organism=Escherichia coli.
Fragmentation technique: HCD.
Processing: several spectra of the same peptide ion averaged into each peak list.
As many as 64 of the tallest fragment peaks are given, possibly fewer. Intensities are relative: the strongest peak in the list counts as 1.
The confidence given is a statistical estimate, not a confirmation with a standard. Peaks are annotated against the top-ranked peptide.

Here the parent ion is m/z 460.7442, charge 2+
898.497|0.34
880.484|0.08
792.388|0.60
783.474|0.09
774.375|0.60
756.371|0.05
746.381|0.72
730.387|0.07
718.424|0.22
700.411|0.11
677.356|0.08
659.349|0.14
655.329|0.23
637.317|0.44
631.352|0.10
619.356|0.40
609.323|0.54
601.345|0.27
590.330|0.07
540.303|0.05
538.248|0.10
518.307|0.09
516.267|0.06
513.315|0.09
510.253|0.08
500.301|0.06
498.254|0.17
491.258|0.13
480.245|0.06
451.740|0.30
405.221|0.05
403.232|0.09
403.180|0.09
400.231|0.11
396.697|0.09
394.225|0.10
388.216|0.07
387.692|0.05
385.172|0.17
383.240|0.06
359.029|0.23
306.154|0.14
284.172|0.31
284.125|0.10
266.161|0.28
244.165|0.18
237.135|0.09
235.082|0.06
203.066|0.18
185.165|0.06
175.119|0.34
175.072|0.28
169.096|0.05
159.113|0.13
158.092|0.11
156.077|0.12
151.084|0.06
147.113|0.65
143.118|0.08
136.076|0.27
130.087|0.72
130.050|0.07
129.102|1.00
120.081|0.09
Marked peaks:
y1 +K: 147.11
y2 +H: 284.17
y3 +V: 383.24
y7: 783.47
b5: 538.25
b6 +V: 637.32
b7 +H: 774.38
b7^2: 387.69
y1-18: 129.10
y1-17: 130.09
y2-18: 266.16
b7-18: 756.37
a5: 510.25
a6: 609.32
a7: 746.38
precursor-18^2: 451.74
Shortlist:
  DSVTLVHK + a sodium ion in place of a proton (+21.982 Da) (site open) 0.99
Source protein: Isocitrate dehydrogenase [NADP] (icd, P08200); Protein's organism: Escherichia coli